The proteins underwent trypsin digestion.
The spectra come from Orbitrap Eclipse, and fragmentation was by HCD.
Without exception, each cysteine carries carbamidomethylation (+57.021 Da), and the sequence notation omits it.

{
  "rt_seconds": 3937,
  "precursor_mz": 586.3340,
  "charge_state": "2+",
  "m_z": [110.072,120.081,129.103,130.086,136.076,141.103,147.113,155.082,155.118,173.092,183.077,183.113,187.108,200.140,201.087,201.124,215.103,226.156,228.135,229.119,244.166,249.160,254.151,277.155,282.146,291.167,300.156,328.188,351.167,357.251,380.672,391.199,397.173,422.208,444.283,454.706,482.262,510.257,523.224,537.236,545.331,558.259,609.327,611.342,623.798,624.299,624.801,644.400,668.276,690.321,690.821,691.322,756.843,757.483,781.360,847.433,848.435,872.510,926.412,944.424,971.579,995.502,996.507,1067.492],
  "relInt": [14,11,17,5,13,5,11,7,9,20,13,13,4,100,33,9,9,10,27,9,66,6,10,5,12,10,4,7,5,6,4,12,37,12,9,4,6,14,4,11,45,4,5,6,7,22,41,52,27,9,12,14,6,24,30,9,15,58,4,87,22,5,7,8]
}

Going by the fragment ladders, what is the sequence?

The precursor has m/z 586.3340 and charge 2+, which gives a neutral mass of 1170.653 Da.

The y series goes from the C-terminus, and its starting value is water plus a proton (19.018):
y1 147.113: +128.095 = K
y2 244.166: +97.053 = P
y3 357.251: +113.085 = L/I
y4 444.283: +87.032 = S
y5 545.331: +101.048 = T
y6 644.400: +99.069 = V
y7 757.483: +113.083 = L/I
y8 872.510: +115.027 = D
y9 971.579: +99.069 = V
The gap from the last y ion to the whole peptide (MH+) is 200.08, which corresponds to perhaps A + E (order unknown)

b series, N-terminal end first, starting from the mass of a proton (1.007):
b2 201.087: +200.080 = perhaps A + E (order unknown)
b3 300.156: +99.069 = V

These singly charged ions give only part of the sequence: (200.080 Da)VDLVTSLPK. I and L are not distinguished.

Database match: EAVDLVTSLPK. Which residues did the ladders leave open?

- EA: calculated 200.080, observed 200.080
Peptide mass: 1170.650 Da (calculated).

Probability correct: 99%
Identified fragments:
ion	m/z
y2	244.166
y8	872.510
y6	644.400
y5	545.331
b4-18	397.173
b2	201.087
y7	757.483
y9	971.579
a2	173.092
y1-18	129.103
b5-18	510.257
b2-18	183.077
b3-18	282.146
y1	147.113
y2-18	226.156
y4	444.283
int. VDL	328.188
y3	357.251
b6-18	609.327
y1-17	130.086
b3	300.156
Further peaks fit a co-eluting peptide: NIYLMDMSGK (2+), giving b2 228.135, y3 291.167, b3 391.199, y4 422.208, y5 537.236, y6 668.276, y7 781.360, y8 944.424